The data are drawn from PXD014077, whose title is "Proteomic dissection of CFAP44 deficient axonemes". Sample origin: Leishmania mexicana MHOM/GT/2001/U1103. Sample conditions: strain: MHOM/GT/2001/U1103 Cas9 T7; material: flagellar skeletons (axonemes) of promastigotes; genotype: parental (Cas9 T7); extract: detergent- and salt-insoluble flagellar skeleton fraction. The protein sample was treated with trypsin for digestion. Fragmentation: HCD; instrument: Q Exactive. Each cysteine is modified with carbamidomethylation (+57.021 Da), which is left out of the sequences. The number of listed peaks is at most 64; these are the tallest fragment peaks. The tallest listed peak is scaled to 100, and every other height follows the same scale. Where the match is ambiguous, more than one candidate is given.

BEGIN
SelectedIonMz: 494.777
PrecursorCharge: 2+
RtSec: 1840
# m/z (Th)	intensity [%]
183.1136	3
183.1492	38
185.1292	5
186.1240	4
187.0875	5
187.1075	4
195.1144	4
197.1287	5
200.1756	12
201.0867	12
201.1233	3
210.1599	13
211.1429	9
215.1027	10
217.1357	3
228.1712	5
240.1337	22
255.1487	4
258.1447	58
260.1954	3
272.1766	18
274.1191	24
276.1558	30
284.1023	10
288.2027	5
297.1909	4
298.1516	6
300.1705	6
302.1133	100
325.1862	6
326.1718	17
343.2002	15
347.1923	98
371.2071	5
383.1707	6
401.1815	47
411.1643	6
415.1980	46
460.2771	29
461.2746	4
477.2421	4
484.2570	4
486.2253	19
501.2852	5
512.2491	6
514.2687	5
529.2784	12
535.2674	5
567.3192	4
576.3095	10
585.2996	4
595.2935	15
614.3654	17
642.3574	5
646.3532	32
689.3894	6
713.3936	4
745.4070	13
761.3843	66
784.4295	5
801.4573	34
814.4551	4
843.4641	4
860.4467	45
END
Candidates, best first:
1. KVDWIAEK - 0.99
Mods: none | Calculated mass: 987.5389 Da | Matched intensity: 74% | Protein: Probable eukaryotic initiation factor 4A (LMXM_01_0770, E9AJG4) | Position in protein: 332-339 | Taxon: Leishmania mexicana | Measured neutral mass: 987.539 Da
Assigned peaks:
185.1292	IA internal
187.1075	VD-CO internal
200.1756	a2
201.0867	AE internal
210.1599	b2-H2O
211.1429	b2-NH3
215.1027	VD internal
228.1712	b2
258.1447	y2-H2O
272.1766	WI-CO internal
274.1191	DW-CO internal
276.1558	y2
300.1705	WI internal
302.1133	DW internal
325.1862	b3-H2O
326.1718	b3-NH3
343.2002	b3
347.1923	y3
371.2071	WIA internal
401.1815	VDW internal
415.1980	DWI internal
460.2771	y4
501.2852	a4
512.2491	b4-NH3
514.2687	VDWI internal
529.2784	b4
614.3654	a5
642.3574	b5
646.3532	y5
713.3936	b6
761.3843	y6
860.4467	y7